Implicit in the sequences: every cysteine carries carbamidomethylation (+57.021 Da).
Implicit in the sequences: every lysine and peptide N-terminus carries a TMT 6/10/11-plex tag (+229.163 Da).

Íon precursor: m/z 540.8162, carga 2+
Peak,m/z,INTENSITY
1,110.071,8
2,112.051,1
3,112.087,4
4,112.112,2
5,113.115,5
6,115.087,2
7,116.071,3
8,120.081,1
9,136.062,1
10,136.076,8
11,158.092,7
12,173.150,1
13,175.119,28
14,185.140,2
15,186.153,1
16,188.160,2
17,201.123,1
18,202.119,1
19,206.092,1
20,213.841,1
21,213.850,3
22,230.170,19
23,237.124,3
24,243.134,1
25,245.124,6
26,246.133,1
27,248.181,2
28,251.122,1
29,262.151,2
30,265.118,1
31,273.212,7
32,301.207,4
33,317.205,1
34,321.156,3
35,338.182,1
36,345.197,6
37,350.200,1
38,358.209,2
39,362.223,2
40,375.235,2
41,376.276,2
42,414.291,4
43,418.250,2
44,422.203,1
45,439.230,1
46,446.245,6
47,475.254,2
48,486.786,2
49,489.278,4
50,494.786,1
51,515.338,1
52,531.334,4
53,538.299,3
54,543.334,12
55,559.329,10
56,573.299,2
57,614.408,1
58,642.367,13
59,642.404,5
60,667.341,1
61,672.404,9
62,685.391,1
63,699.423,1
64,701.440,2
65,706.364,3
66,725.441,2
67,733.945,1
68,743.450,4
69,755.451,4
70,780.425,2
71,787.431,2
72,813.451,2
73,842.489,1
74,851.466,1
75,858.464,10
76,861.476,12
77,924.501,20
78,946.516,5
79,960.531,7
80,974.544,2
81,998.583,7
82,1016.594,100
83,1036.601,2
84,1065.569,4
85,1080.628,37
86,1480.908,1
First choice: AIESLYR
Match probability: 45%
Other possibilities: ALESLYR - 45%
Leucine and isoleucine cannot be told apart here.
Measured neutral mass: 1079.618 Da
Marked peaks under the best match:
112.087	R-17 immonium
136.076	Y immonium
158.092	y1-17
175.119	y1
230.170	intact tag
273.212	a1
301.207	b1
321.156	y2-17
338.182	y2
414.291	b2
515.338	a3
538.299	y4
543.334	b3
667.341	y5
725.441	b5-18
743.450	b5
780.425	y6
1080.628	precursor

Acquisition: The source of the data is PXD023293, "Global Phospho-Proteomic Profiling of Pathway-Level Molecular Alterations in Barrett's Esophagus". The sample was taken from Homo sapiens. Sample details: material: esophageal biopsy; multiplexed: Barrett's esophagus, paired adjacent normal and non-Barrett's control biopsies. Peptides were produced with trypsin as the protease. Spectra from Q Exactive HF-X. Fragment m/z values are singly charged equivalents where a charge could be assigned, and as recorded otherwise.